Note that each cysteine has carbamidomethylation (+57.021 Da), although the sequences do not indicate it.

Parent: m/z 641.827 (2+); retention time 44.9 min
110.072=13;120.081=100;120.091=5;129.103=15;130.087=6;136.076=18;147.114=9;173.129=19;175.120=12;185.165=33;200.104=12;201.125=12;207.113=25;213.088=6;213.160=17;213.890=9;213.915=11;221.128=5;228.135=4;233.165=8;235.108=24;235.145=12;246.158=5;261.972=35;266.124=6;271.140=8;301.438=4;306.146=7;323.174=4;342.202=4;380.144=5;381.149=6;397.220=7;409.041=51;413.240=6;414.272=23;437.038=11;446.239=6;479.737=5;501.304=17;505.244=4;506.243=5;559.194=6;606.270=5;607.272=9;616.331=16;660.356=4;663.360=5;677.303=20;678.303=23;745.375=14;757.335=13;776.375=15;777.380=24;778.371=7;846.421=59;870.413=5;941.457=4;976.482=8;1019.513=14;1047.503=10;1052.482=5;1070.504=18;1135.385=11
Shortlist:
1) LVEALCAEHQI (probable)
Modifications: only the fixed ones
Calculated mass: 1281.6387 Da
Explained intensity: 14%
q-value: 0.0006
Taxon: Danio rerio
Termini: one end was not made by the enzyme
Ion assignments:
ion	m/z
y3+	397.220
y6+	757.335
y7+	870.413
y8+	941.457
y9+	1070.504
b2+	213.160
b3+	342.202
b4+	413.240
y9-H2O+	1052.482
a2+	185.165
imm(H)	110.072

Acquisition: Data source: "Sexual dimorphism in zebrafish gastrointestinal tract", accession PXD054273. The sample derives from Danio rerio. Protease: trypsin. Acquired on Q Exactive HF with HCD.